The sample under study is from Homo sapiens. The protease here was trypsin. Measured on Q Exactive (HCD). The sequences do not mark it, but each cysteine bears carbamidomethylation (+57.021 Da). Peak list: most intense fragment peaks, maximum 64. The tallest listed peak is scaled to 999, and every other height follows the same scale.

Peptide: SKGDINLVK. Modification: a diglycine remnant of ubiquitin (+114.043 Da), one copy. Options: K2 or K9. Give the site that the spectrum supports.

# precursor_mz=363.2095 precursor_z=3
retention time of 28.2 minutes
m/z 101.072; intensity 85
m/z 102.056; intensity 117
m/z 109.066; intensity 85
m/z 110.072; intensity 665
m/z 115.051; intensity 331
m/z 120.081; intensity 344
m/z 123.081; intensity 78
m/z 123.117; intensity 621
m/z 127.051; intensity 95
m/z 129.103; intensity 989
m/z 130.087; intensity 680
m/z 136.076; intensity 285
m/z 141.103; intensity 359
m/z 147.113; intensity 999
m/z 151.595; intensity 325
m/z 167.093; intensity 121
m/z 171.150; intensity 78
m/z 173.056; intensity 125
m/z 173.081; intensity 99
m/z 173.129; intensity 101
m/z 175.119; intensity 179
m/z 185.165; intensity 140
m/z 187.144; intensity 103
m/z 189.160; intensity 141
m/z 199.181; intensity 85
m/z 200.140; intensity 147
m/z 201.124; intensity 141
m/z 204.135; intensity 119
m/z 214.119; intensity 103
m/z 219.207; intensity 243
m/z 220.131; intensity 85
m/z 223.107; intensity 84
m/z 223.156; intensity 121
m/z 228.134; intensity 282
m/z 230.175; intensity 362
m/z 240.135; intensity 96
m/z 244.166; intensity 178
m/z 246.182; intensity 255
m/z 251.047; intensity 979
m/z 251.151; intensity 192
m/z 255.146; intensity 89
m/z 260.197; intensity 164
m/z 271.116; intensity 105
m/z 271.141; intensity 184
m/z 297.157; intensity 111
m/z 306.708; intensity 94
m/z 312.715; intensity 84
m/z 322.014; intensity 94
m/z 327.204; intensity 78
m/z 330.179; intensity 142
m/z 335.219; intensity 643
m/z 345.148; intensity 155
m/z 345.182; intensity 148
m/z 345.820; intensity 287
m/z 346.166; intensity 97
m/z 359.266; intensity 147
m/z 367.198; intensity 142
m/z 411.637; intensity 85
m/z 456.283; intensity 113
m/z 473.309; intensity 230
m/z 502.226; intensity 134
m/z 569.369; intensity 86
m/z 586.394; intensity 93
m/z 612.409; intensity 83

The site that agrees with y1+ at 147.113, y2+ at 246.182 and y3+ at 359.266 is K2 and not K9. Modified at K2: SK[GG]GDINLVK.

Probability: 99%
Peak labels:
m/z 129.103: y1-H2O+
m/z 130.087: y1-NH3+
m/z 147.113: y1+
m/z 246.182: y2+
m/z 327.204: NLV internal
m/z 330.179: b2+
m/z 359.266: y3+
m/z 456.283: y4-NH3+
m/z 473.309: y4+
m/z 502.226: b4+
m/z 569.369: y5-NH3+
m/z 586.394: y5+